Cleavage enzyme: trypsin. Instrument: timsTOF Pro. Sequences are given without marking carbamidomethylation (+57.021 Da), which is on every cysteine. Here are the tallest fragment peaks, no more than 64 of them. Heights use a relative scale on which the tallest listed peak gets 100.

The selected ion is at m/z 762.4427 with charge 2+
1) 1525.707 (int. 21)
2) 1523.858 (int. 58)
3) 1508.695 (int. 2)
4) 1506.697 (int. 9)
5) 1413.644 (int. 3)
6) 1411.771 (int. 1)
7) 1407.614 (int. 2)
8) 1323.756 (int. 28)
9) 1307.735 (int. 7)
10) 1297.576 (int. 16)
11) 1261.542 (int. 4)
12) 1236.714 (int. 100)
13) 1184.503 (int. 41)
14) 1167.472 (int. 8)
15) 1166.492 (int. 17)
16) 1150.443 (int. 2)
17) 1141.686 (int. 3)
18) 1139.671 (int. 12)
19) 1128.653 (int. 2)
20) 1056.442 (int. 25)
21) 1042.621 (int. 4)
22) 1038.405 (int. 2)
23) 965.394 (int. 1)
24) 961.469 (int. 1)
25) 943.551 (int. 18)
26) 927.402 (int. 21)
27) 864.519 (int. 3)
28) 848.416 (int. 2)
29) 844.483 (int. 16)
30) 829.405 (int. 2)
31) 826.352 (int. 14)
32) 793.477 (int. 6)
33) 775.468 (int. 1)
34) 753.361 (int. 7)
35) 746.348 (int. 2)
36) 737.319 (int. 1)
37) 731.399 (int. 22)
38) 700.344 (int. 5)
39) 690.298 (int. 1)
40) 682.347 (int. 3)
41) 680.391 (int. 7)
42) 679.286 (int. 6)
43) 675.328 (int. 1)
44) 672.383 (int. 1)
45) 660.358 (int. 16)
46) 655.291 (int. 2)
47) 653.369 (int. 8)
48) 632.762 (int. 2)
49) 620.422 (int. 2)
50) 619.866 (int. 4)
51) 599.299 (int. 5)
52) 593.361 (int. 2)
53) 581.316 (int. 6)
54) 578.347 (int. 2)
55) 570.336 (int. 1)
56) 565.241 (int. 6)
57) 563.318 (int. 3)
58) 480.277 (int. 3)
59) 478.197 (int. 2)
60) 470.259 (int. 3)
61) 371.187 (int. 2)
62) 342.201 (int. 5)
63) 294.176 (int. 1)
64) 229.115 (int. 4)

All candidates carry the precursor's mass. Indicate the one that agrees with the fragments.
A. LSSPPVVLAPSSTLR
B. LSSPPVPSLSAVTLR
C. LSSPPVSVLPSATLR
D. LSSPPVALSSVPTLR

Which one? A, LSSPPVVLAPSSTLR. b and y ions matched in the spectrum: 13 for A, 6 for B, 6 for C and 6 for D.

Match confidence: 99%
Fragment ions:
- y12, 1236.714
- y13, 1323.756
- y7, 731.399
- y9, 943.551
- y6, 660.358
- y8, 844.483
- y11, 1139.671
- y13-H2O++, 653.369
- b7, 680.391
- b8, 793.477
- y10, 1042.621
- b9, 864.519
- y5, 563.318
- y11++, 570.336
- b8-H2O, 775.468
Probable co-eluting peptide: DLIQETFNSTDDK, 2+, precursor 763.35. Ions: b2 229.115, b3 342.201, b4 470.259, y5 565.241, b5 599.299, y6 679.286, b6 700.344, y7 826.352, y8 927.402, y9 1056.442, y10 1184.503, y11 1297.576